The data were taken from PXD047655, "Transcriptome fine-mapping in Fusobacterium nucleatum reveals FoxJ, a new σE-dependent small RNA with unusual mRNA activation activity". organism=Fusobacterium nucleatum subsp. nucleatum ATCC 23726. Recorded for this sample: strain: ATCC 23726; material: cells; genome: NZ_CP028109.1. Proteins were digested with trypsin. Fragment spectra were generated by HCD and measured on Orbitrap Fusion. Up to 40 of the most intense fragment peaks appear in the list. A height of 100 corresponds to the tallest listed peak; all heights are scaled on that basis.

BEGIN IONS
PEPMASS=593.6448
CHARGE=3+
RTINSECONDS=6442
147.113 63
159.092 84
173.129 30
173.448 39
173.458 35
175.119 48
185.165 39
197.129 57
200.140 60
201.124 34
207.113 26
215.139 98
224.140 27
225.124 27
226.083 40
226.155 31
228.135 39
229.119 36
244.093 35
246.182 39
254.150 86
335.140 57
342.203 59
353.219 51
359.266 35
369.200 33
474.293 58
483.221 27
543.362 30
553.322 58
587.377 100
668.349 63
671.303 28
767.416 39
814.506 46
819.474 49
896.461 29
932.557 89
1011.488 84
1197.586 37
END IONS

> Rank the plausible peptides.
ENKETSFENIIDLVK - 0.99

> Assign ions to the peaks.
- y5, 587.38
- y1, 147.11
- IID internal, 342.20
- y4, 474.29
- y7, 814.51
- b2-H2O, 226.08
- y2, 246.18
- y3, 359.27
- b2, 244.09
- b6-H2O, 671.30
Looks chimeric with: EIGVIASVDEVDAIGHR, charge 3, m/z 593.98; its peaks: y1 175.12, y3 369.20, y5 553.32, y6 668.35, y7 767.42, y8 896.46, y9 1011.49, y11 1197.59